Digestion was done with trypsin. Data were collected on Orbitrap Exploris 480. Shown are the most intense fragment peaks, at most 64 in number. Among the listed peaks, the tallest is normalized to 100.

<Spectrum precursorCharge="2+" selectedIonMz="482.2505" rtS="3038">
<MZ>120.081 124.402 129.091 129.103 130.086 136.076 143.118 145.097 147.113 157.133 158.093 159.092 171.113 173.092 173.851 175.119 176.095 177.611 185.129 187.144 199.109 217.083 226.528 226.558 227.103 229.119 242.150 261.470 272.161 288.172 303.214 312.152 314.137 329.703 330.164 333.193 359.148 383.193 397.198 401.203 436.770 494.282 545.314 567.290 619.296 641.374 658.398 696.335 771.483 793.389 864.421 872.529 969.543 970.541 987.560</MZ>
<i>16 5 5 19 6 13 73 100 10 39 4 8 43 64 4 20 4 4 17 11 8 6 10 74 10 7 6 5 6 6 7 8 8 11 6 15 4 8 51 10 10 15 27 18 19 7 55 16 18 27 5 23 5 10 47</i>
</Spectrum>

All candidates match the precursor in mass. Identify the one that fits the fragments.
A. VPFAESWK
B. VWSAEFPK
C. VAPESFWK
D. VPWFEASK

C - VAPESFWK. b and y ions matched to peaks: 3 for A, 2 for B, 8 for C and 2 for D.

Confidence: high, 99%
Peak identities:
120.08 imm F
129.10 y1-H2O
130.09 y1-NH3
143.12 a2
147.11 y1
159.09 imm W
171.11 b2
314.14 PES internal
333.19 y2
397.20 y6++
567.29 y4
696.34 y5
793.39 y6
864.42 y7